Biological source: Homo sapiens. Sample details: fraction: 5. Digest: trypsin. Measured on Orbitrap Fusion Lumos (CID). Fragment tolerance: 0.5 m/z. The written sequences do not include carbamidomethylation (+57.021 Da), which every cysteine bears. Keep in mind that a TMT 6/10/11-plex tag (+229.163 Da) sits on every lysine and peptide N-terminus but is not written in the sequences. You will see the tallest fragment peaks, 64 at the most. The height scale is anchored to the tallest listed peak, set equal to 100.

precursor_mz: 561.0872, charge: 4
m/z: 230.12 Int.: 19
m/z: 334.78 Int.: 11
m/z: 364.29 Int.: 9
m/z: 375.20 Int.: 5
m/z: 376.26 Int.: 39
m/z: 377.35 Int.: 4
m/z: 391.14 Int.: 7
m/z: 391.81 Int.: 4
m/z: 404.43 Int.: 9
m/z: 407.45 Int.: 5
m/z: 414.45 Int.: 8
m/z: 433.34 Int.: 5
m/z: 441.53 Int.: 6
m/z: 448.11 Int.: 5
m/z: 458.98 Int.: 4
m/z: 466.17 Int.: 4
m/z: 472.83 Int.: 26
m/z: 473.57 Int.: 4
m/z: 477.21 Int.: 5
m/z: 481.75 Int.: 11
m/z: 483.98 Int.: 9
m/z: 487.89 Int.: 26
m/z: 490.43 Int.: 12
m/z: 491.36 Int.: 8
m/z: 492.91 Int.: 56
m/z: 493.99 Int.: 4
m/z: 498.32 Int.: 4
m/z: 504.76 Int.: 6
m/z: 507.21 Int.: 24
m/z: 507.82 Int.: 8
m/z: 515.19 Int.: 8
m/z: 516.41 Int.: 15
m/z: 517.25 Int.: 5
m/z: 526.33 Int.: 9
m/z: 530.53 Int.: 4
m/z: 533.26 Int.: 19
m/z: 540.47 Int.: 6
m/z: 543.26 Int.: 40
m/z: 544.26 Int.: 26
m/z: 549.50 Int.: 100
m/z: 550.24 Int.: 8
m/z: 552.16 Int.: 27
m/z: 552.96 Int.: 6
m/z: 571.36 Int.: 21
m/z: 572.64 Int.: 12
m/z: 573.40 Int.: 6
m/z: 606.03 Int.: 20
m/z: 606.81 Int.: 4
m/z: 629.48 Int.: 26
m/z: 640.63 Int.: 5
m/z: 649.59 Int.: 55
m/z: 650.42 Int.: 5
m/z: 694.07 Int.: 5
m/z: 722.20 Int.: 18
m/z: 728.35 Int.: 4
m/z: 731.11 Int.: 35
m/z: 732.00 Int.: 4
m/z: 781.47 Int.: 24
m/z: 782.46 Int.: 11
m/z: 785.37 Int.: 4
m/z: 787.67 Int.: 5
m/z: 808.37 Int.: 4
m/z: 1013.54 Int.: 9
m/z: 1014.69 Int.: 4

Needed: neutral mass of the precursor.
Using (m/z − 1.00728) × 4, the mass is 2240.320 Da.

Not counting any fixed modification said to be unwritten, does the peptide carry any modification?
No, nothing to report.

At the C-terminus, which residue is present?
Lysine [K].

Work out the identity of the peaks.
376.26 (y1), 364.29 (y4 2+), 492.91 (y6 2+), 549.50 (y7 2+), 606.03 (y8 2+), 404.43 (y8 3+), 649.59 (y9 2+), 731.11 (y10 2+), 487.89 (y10 3+), 787.67 (y11 2+), 571.36 (b3), 781.47 (b5), 516.41 (b7 2+), 572.64 (b8 2+), 629.48 (b9 2+), 694.07 (b10 2+), 1013.54 (b7-H2O), 507.21 (b7-H2O 2+), 543.26 (a3), 377.35 (y1 M+1), 782.46 (b5 M+1), 1014.69 (b7-H2O M+1)

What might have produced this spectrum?
IEVPLYSLLEQTHLK (confidence 99%)

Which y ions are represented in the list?
y1, y4, y6, y7, y8, y9, y10 and y11.

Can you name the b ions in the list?
b3, b5, b7, b8, b9 and b10.